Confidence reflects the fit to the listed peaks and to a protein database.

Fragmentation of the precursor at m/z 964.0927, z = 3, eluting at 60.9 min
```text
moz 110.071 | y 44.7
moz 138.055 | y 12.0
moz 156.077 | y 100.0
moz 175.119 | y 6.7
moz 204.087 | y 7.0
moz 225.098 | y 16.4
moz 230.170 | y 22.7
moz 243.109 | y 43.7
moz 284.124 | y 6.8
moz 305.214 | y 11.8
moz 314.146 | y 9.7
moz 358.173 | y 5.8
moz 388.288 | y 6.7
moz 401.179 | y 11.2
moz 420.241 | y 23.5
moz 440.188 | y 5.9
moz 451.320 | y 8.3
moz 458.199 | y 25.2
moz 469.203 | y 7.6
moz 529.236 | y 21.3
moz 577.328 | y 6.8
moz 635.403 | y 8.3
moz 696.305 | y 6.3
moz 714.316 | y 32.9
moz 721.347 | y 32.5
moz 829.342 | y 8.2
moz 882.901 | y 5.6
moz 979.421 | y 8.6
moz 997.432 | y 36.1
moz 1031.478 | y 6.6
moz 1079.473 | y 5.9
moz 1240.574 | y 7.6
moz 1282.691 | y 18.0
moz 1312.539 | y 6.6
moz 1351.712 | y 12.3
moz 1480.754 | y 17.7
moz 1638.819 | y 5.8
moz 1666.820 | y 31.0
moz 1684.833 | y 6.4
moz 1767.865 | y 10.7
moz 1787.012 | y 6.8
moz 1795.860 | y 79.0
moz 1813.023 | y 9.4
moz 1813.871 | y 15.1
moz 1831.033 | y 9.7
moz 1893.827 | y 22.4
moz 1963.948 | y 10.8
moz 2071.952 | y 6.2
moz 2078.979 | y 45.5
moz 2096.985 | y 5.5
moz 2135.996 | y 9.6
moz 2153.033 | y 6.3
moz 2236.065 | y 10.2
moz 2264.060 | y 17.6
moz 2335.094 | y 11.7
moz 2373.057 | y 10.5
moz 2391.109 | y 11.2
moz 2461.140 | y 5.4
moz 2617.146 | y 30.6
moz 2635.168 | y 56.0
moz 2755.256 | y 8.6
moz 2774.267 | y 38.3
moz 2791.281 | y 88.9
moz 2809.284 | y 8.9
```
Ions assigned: 156.077 (y1), 243.109 (y2), 314.146 (y3), 401.179 (y4), 458.199 (y5), 529.236 (y6), 714.316 (y8), 829.342 (y9), 997.432 (y11), 1312.539 (y14), 420.241 (b1), 721.347 (b3), 577.328 (b4^2), 1282.691 (b5), 882.901 (b9^2), 1893.827 (b10), 225.098 (y2-H2O), 440.188 (y5-H2O), 696.305 (y8-H2O), 979.421 (y11-H2O), 2071.952 (y18-H3PO4), 2373.057 (y20-H3PO4), 1351.712 (b6-H3PO4), 1480.754 (b7-H3PO4), 1666.820 (b9-H3PO4), 1795.860 (b10-H3PO4), 1963.948 (b12-H3PO4), 2078.979 (b13-H3PO4), 2135.996 (b14-H3PO4), 2264.060 (b15-H3PO4), 2335.094 (b16-H3PO4), 284.124 (internal-PAD), 469.203 (internal-PADGQ), 110.071 (immonium H), 305.214 (tag ion)
Match: [TMTpro]-DWDK[TMTpro]ES[Phospho]EGEEPADGQAGSASH
Reliability: 0.99
Not ruled out: n/a
Modifications: a TMTpro tag on the N-terminus, a TMTpro tag on K4 and phosphorylation on S6; Mass error: -0.9 ppm; Matched intensity: 64%; Bond coverage: 15 of 20; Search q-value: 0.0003; Protein match: RRP15-like protein (Rrp15, Q5M947); Order taken from the database: W2-D3, S6-E7, G8-E9, P11-A12, G14-Q15

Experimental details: Biological source: Rattus norvegicus. Experimental condition: material: hippocampus; time: young adult (8 weeks old at start); extract: phosphopeptide enrichment; tmt mix: ethanol gavage and water gavage rats; fraction: 3. The peptides come from proteins digested with trypsin. The instrument used was Q Exactive HF.